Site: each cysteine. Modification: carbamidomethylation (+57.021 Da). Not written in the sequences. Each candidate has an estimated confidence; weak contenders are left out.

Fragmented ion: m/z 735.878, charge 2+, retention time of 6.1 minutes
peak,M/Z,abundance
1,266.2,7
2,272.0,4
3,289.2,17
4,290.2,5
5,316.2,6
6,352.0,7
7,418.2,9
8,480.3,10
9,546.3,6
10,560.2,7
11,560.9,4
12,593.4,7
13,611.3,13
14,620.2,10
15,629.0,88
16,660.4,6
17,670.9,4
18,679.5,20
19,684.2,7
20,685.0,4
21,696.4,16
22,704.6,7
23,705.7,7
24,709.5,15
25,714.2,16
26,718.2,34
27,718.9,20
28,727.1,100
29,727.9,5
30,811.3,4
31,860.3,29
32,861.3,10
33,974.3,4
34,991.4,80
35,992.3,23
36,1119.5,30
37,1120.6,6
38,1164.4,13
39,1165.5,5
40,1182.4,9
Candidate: LTHKMEANKENR - 99%
Mods: none
Formula: C60H103N21O20S
Share of listed intensity explained: 77%
Backbone bonds with an ion: 9 of 11
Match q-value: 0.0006
Neutral mass: 1469.741 Da
Fragment ions: precursor-H2O++ 727.1 | y10++ 629.0 | y8+ 991.4 | y9+ 1119.5 | y7+ 860.3 | y8+ isotope 992.3 | y11++ 679.5 | y2+ 289.2 | y6-NH3+ 714.2 | b5+ 611.3 | b10-H2O+ 1164.4 | y7+ isotope 861.3 | b4+ 480.3 | b10+ 1182.4 | y3+ 418.2 | b3+ 352.0 | y9++ 560.2 | b5-H2O+ 593.4 | y9+ isotope 1120.6 | y4+ 546.3 | y5+ 660.4 | y8-NH3+ 974.3 | b7+ 811.3 | y2-NH3+ 272.0

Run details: The analysed material came from Homo sapiens. Recorded for this sample: material: cultured cells; health: colorectal cancer; mixed cell lines: SW480 (non-metastatic) and SW620 (metastatic). Protease: trypsin. For these measurements the instrument was LTQ Orbitrap Velos. Low-resolution MS/MS; allow 0.5 m/z on fragment masses.